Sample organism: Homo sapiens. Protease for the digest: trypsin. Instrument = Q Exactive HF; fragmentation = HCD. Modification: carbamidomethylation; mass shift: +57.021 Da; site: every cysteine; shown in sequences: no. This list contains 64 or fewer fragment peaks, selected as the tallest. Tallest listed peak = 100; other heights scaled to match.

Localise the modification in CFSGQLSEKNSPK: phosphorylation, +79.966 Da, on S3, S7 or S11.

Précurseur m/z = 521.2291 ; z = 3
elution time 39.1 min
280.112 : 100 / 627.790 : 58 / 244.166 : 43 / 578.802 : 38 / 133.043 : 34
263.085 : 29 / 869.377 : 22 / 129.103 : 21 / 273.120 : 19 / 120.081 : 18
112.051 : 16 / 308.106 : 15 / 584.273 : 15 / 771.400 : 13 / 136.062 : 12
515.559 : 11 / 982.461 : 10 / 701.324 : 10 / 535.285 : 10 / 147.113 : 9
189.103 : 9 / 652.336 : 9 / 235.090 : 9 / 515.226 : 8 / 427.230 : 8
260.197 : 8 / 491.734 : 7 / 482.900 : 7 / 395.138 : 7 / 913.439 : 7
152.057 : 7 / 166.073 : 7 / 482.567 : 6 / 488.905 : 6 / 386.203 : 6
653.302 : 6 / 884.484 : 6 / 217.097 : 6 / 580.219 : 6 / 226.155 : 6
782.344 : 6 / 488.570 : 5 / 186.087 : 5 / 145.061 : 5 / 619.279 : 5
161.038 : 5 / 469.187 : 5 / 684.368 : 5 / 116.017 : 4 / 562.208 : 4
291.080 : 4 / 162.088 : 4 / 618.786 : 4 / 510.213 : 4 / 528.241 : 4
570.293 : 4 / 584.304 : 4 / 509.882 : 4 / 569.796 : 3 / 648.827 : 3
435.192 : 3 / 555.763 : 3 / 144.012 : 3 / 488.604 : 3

The evidence from y5 at 653.302 and y6 at 782.344 fits S11 and not S7. y10(2+) at 584.273, y7 at 869.377 and y8 at 982.461 can be matched with the modification on S11, but not with it on S3. The modified residue is S11: CFSGQLSEKNS(+79.97)PK.

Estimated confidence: 99%
What each peak is: {"120.081": "imm(F)", "129.103": "y1-18", "133.043": "a1", "145.061": "int(SG)", "147.113": "y1", "186.087": "int(GQ)", "226.155": "y2-18", "244.166": "y2", "273.120": "int(SGQ)", "280.112": "a2", "308.106": "b2", "386.203": "y7-98(2+)", "395.138": "b3", "427.230": "y4-98", "435.192": "y7(2+)", "488.570": "prec-98(3+)", "488.905": "prec-98(3+) 13C", "491.734": "y8(2+)", "515.226": "prec-18(3+)", "515.559": "prec-18(3+) 13C", "535.285": "y10-98(2+)", "555.763": "y9(2+)", "562.208": "b5-18", "578.802": "y11-98(2+)", "580.219": "b5", "584.273": "y10(2+)", "618.786": "y11-18(2+)", "619.279": "y11-17(2+)", "627.790": "y11(2+)", "652.336": "y12-98(2+)", "653.302": "y5", "684.368": "y6-98", "701.324": "y12(2+)", "771.400": "y7-98", "782.344": "y6", "869.377": "y7", "884.484": "y8-98", "982.461": "y8"}